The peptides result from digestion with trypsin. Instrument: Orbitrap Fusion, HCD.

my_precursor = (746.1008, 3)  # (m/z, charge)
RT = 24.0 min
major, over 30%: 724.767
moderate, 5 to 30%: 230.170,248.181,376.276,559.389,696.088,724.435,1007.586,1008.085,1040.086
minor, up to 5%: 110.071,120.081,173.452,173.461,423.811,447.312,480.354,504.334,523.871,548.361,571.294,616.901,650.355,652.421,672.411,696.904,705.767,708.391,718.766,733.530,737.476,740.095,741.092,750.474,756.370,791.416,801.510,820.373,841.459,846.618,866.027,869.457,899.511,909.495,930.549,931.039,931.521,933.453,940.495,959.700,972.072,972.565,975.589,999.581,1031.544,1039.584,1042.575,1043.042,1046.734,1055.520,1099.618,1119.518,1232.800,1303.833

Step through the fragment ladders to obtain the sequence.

Precursor record: m/z 746.1008 | charge 3+ | neutral mass 2235.281 Da.

The y ladder begins at 19.018 (water plus a proton) and is read from the C-terminus:
y1 376.276: +357.258 = K(+229.16)
y2 733.530: +357.254 = K(+229.16)
y3 846.618: +113.088 = L/I
y4 959.700: +113.082 = L/I
y5 1046.734: +87.034 = S
y 1232.800: +186.066 = perhaps W, or A + D, or E + G (order unknown)
y 1303.833: +71.033 = A
Spacing between the final y ion and MH+: 932.45 = a gap, left open

The b series goes from the N-terminus, and its starting value is a proton (1.007):
b 820.373: +819.366 = a gap, left open
b 933.453: +113.080 = L/I
b 1119.518: +186.065 = perhaps W, or A + D, or E + G (order unknown)

The complement of y 1232.800 lies 115.02 from b 1119.518: D
The complement of y 1046.734 lies 71.04 from b 1119.518: A

Partial sequence: [819.366]LADASLLK[+229.1629]K[+229.1629]. L stands for leucine or isoleucine, which have the same mass.

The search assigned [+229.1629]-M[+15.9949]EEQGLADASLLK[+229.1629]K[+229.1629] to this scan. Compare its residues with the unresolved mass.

Gap 819.366 -> [+229.1629]-M[+15.9949]EEQG (819.364)
The whole peptide comes to 2235.275 Da, against 2235.281 measured.

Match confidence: almost certain
Peak labels: 724.767 = precursor-CH4SO+++; 559.389 = y_6++; 230.170 = cleaved tag; 376.276 = y_1+; 1055.520 = b_8-CH4SO+; 820.373 = b_5+; 733.530 = y_2+; 1119.518 = b_8+; 846.618 = y_3+; 740.095 = precursor-H2O+++; 930.549 = y_13++; 801.510 = y_11++; 737.476 = y_10++; 1046.734 = y_5+; 756.370 = b_5-CH4SO+; 940.495 = b_7-CH4SO+; 523.871 = y_5++; 480.354 = y_4++; 869.457 = b_6-CH4SO+; 652.421 = y_8++; 933.453 = b_6+; 959.700 = y_4+; 616.901 = y_7++; 1303.833 = y_8+; 866.027 = y_12++; 423.811 = y_3++; 571.294 = b_3-CH4SO+; 1232.800 = y_7+